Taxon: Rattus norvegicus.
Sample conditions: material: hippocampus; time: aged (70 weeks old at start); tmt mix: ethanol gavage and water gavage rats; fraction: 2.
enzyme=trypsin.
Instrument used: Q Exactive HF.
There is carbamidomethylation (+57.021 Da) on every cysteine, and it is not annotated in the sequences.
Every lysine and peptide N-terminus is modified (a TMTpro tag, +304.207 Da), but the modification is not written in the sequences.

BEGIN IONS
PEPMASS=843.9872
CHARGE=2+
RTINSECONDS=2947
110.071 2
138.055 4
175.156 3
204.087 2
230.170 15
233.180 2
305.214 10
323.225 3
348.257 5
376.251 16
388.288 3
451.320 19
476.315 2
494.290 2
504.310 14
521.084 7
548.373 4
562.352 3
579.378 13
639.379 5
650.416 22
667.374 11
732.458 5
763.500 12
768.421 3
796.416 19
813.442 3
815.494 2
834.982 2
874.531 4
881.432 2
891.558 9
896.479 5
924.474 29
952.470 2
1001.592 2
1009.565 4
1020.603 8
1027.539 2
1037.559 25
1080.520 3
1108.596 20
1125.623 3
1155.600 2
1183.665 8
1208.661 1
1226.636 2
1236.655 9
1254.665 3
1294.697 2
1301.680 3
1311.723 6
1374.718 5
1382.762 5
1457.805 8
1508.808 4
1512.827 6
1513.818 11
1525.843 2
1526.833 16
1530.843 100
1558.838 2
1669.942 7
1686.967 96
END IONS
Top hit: AQYEQLAQK
ID confidence: almost certain
Elemental formula: C63[13C]14H125N15[15N]4O22
Calculated monoisotopic mass: 1685.9598 Da
Share of listed intensity explained: 61%
Backbone bonds with an ion: 8 of 8
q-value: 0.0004
Source protein: Keratin, type I cytoskeletal 18 (Krt18, Q5BJY9)
Measured neutral mass: 1685.960 Da
Order not fixed by the main ion series: none
Fragment assignments: 305.214 -> cleaved tag, 348.257 -> a1+, 376.251 -> b1+, 451.320 -> y1+, 476.315 -> a2+, 504.310 -> b2+, 562.352 -> y2-NH3+, 579.378 -> y2+, 639.379 -> a3+, 650.416 -> y3+, 667.374 -> b3+, 763.500 -> y4+, 768.421 -> a4+, 796.416 -> b4+, 834.982 -> p-H2O++, 874.531 -> y5-NH3+, 891.558 -> y5+, 896.479 -> a5+, 924.474 -> b5+, 1009.565 -> a6+, 1020.603 -> y6+, 1037.559 -> b6+, 1108.596 -> b7+, 1183.665 -> y7+, 1208.661 -> a8+, 1236.655 -> b8+, 1294.697 -> y8-NH3+, 1311.723 -> y8+, 1686.967 -> p+